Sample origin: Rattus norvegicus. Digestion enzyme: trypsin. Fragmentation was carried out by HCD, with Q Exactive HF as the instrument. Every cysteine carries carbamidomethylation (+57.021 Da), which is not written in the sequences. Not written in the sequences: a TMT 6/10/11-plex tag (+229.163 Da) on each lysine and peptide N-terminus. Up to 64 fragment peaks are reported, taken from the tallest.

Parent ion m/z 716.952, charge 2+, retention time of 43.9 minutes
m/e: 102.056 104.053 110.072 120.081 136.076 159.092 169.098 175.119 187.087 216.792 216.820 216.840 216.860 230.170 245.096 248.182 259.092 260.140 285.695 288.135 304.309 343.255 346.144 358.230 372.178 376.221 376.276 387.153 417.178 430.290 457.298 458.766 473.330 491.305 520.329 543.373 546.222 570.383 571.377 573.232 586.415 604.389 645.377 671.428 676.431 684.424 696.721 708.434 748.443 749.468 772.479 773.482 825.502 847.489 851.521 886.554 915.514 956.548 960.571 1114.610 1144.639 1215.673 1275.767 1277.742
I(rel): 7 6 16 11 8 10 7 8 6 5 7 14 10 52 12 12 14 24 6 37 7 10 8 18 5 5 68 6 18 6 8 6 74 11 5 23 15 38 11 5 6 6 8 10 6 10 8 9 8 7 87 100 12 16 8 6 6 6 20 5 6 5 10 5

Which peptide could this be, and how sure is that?
#1 QVNLYIPK [strong]

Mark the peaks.
* 136.076 = immonium Y
* 230.170 = cleaved tag
* 358.230 = b1
* 376.276 = y1
* 457.298 = b2
* 473.330 = y2
* 586.415 = y3
* 684.424 = b4
* 708.434 = p-NH3(2+)
* 847.489 = b5
* 960.571 = b6

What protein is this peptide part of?
Corticosteroid-binding globulin (Serpina6, P31211), residues 288 to 295.

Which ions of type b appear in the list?
b1, b2, b4, b5 and b6.

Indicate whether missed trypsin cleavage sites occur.
Missed cleavages: none.

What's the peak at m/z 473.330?
m/z: 473.330 | Ion: y2 | Description: the last 2 residues (PK), charge 1+